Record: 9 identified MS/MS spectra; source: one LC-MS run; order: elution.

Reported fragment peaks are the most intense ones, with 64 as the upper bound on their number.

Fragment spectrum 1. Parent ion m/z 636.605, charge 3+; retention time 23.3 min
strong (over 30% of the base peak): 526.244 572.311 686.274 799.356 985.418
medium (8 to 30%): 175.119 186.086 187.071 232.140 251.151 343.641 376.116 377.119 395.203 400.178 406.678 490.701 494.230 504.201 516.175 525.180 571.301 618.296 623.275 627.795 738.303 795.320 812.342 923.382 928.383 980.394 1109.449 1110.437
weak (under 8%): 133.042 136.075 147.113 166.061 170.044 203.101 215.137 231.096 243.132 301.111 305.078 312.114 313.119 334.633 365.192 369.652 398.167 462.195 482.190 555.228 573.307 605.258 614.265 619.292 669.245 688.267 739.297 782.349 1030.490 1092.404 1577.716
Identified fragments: 686.27: y5; 799.36: y6; 526.24: y4; 985.42: y8; 395.20: y3; 1109.45: b10; 232.14: y2; 738.30: b6; 251.15: b2; 175.12: y1; 187.07: GE internal; 980.39: b9; 623.28: b5; 923.38: b8; 343.64: y5(2+); 400.18: y6(2+); 928.38: y7; 795.32: b7; 494.23: b4; 490.70: b9(2+); 186.09: GQ internal; 215.14: EI-CO internal; 1092.40: b10-NH3; 669.25: y5-NH3; 365.19: b3; 605.26: b5-H2O; 398.17: b7(2+); 462.20: b8(2+); 133.04: C(cam) immonium; 555.23: b10(2+); 482.19: b9-NH3(2+); 136.08: Y immonium; 301.11: DGQ internal; 243.13: EI internal; 369.65: b6(2+)
Sequences that fit:
1. IHNEEDGQGEIC(+57.02)MYGR | confident, 99%
Modified residues: carbamidomethylation on C12 | Cleavages seen: 14 of 15 | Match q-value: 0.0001 | Species: Psylliodes chrysocephalus

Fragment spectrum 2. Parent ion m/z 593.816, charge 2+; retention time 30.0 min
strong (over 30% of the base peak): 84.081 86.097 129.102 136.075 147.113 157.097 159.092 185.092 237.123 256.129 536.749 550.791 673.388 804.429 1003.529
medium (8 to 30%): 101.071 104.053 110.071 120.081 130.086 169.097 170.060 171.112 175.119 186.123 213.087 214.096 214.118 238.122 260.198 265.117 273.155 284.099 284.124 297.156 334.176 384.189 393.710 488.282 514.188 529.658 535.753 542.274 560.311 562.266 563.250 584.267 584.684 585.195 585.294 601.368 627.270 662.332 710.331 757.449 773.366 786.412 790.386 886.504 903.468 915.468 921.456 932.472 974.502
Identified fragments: 86.10: L/I immonium; 147.11: y1; 159.09: W immonium; 129.10: y1-H2O; 84.08: K-NH3 immonium; 601.37: y5; 101.07: Q immonium; 886.50: y8; 130.09: y1-NH3; 585.29: parent-NH3(2+); 284.10: b2-NH3; 757.45: y7; 488.28: y4
Sequences that fit:
1. WNEGVIQNVK | confident, 99%
Modified residues: none | Cleavages seen: 5 of 9 | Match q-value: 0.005 | Species: Psylliodes chrysocephalus

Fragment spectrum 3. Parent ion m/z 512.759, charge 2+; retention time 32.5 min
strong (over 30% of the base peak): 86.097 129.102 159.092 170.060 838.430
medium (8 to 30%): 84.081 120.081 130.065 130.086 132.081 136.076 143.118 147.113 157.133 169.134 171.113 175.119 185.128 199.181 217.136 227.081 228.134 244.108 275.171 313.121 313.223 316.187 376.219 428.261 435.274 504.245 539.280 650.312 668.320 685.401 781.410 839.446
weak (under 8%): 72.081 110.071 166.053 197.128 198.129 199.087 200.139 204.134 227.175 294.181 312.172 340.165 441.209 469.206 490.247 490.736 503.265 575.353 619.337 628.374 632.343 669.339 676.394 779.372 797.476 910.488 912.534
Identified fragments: 86.10: L/I immonium; 159.09: W immonium; 129.10: y1-H2O; 838.43: y8; 136.08: Y immonium; 143.12: GI-CO internal; 504.25: parent-NH3(2+); 668.32: y6; 147.11: y1; 244.11: b2; 539.28: y5; 781.41: y7; 171.11: GI internal; 84.08: K-NH3 immonium; 376.22: y4; 275.17: y3; 130.09: y1-NH3; 650.31: y6-H2O; 200.14: y2-H2O
Sequences that fit:
1. WGIEYTGAK | confident, 99%
Modified residues: none | Cleavages seen: 7 of 8 | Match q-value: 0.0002 | Species: Psylliodes chrysocephalus

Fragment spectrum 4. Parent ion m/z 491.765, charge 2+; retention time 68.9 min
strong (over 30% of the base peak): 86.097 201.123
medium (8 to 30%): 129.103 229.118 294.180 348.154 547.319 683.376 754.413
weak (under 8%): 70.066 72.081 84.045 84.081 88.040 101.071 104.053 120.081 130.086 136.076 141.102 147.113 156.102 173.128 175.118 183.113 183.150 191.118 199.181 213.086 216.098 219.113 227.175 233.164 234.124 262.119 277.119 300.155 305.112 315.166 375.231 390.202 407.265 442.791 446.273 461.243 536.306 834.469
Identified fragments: 201.12: a2; 86.10: L/I immonium; 229.12: b2; 754.41: y6; 294.18: y2; 348.15: AFE internal; 683.38: y5; 129.10: y1-H2O; 407.27: y3; 120.08: F immonium; 147.11: y1; 219.11: AF internal; 84.08: K-NH3 immonium; 536.31: y4; 300.16: b3; 277.12: FE internal; 390.20: FEI internal; 84.05: E-H2O immonium; 191.12: AF-CO internal; 88.04: a1; 130.09: y1-NH3
Sequences that fit:
1. DLAFEIFK | confident, 99%
Modified residues: none | Cleavages seen: 6 of 7 | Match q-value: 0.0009 | Species: Psylliodes chrysocephalus

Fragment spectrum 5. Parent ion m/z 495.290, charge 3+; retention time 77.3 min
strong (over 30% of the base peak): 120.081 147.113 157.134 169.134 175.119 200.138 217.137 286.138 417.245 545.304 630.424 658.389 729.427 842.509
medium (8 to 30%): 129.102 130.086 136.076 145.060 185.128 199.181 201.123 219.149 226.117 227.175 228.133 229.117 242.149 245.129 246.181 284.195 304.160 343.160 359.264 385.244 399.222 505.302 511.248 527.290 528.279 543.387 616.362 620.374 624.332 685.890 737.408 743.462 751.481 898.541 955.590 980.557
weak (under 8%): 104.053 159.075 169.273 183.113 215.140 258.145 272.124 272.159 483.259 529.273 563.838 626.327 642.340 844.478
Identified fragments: 545.30: y4; 729.43: y6; 658.39: y5; 417.25: y3; 175.12: y1; 842.51: y7; 157.13: LA-CO internal; 286.14: DGI internal; 145.06: b2; 955.59: y8; 227.18: IL internal; 185.13: LA internal; 304.16: y2; 226.12: b3-H2O; 199.18: IL-CO internal; 242.15: LQ internal; 624.33: b7-H2O; 399.22: DGIL internal; 528.28: y4-NH3; 511.25: b6-H2O; 527.29: y4-H2O; 284.20: GIL internal; 272.12: VDG internal; 642.34: b7
Sequences that fit:
1. GSVDGILLALQLER | fairly confident, 90%
Modified residues: none | Cleavages seen: 9 of 13 | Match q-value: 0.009 | Species: Psylliodes chrysocephalus

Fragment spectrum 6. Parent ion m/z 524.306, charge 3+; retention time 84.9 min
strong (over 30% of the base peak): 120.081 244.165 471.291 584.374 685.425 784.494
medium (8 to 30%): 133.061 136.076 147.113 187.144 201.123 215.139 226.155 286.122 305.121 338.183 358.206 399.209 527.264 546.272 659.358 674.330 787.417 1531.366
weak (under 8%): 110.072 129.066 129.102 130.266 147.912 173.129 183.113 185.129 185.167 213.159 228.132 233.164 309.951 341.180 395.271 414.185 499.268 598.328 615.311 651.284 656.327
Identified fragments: 685.43: y6; 244.17: y2; 120.08: F immonium; 471.29: y4; 784.49: y7; 584.37: y5; 201.12: VT internal; 358.21: y3; 187.14: TL-CO internal; 674.33: b7; 546.27: PGMLF internal; 787.42: b8; 527.26: b6; 215.14: TL internal; 659.36: PGMLFL internal; 286.12: PGM internal; 147.11: y1; 226.16: y2-H2O; 656.33: b7-H2O; 341.18: y3-NH3; 228.13: LN internal; 183.11: VT-H2O internal; 414.19: b5; 173.13: VT-CO internal; 129.10: y1-H2O; 129.07: b2; 213.16: LV internal; 499.27: a6
Sequences that fit:
1. AGPGMLFLVTLLNPK | confident, 99%
Modified residues: none | Cleavages seen: 11 of 14 | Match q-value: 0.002 | Species: Psylliodes chrysocephalus

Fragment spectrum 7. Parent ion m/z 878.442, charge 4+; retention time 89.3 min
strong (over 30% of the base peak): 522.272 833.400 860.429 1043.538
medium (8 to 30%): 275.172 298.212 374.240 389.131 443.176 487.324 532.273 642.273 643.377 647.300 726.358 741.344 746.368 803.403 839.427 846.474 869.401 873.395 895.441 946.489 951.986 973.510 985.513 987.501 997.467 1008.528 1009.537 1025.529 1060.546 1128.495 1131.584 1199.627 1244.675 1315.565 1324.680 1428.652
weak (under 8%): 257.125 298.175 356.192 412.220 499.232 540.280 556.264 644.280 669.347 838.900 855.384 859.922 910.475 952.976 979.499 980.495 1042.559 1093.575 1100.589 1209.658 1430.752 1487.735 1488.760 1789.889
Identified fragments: 860.43: y8; 985.51: y18(2+); 873.40: b9; 1131.58: y11; 643.38: y6; 1060.55: y10; 443.18: PTDE internal; 1315.57: b13; 803.40: y7; 1428.65: b14; 726.36: PSVQQW internal; 1244.68: y12; 973.51: y9; 540.28: PSVQQ internal; 556.26: PTDEL internal; 855.38: b9-H2O; 412.22: PSVQ internal; 356.19: VQQ internal; 1430.75: y13; 669.35: PTDELI internal; 298.18: IPS internal
Sequences that fit:
1. TEVDAQTGAPTDELIPSVQQWLASLGC(+57.02)PAQTVK | fairly confident, 90%
Modified residues: carbamidomethylation on C27 | Cleavages seen: 12 of 32 | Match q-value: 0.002 | Species: Psylliodes chrysocephalus

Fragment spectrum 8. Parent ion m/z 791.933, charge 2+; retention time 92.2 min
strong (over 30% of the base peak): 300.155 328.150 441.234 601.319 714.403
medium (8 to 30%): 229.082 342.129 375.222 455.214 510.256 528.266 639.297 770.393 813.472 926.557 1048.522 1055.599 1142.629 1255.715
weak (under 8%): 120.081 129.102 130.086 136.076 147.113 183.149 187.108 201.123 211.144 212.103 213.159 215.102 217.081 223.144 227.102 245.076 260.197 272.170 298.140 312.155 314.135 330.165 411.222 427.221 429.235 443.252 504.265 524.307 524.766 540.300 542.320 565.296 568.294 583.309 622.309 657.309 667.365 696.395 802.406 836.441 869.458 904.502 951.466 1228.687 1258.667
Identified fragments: 328.15: b3; 601.32: y5; 441.23: b4; 300.16: a3; 714.40: y6; 639.30: b6-H2O; 1142.63: y10; 813.47: y7; 510.26: b5-H2O; 926.56: y8; 770.39: b7; 342.13: PED internal; 229.08: b2; 455.21: LPED internal; 1255.72: y11; 1055.60: y9; 528.27: b5; 375.22: y3; 260.20: y2; 657.31: b6; 330.17: LSE internal; 429.24: VLSE internal; 187.11: DV-CO internal; 583.31: y5-H2O; 147.11: y1; 201.12: LS internal; 183.15: LP-CO internal; 869.46: b8; 217.08: SE internal; 312.16: LSE-H2O internal; 696.40: y6-H2O; 443.25: LSEI internal; 130.09: y1-NH3; 213.16: VL internal; 504.27: y4; 211.14: LP internal; 245.08: ED internal; 227.10: PE internal; 129.10: y1-H2O; 215.10: DV internal
Sequences that fit:
1. (+42.01)-ADVLSEIVLPEDLK | confident, 99%
Modified residues: acetylation on the N-terminus | Cleavages seen: 12 of 13 | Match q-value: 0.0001 | Species: Psylliodes chrysocephalus
Apparently also in the isolation window: DSIPNYLSNLPIPDTIGGWFR/3 at m/z 792.41, with 622.31: y5; 836.44: y7; 951.47: y8; 1048.52: y9

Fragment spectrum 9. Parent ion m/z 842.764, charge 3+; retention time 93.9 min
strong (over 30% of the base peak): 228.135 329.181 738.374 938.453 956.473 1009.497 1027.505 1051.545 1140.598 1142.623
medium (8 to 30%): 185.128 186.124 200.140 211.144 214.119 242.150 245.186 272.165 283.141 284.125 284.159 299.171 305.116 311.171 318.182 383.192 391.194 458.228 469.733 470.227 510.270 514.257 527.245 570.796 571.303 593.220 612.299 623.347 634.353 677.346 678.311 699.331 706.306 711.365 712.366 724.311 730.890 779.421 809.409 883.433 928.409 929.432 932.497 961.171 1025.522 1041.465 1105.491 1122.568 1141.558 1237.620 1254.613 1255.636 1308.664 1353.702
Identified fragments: 1051.55: y9; 938.45: y8; 329.18: GLAS internal; 738.37: y6; 809.41: y7; 510.27: y4; 1237.62: y11; 623.35: y5; 469.73: y8(2+); 242.15: GLA internal; 730.89: y14-H2O(2+); 1105.49: b11; 458.23: b5-H2O; 1308.66: y12
Sequences that fit:
1. STSSLESNLEGLASVLEADLSTFR | fairly confident, 90%
Modified residues: none | Cleavages seen: 9 of 23 | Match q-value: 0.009 | Species: Psylliodes chrysocephalus

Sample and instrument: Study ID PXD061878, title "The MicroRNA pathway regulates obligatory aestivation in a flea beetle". The sample analysed here came from Psylliodes chrysocephalus. Sample details: material: whole body, adult females (pool of 4). The digesting enzyme was trypsin. Mass spectrometer Q Exactive, fragmentation HCD.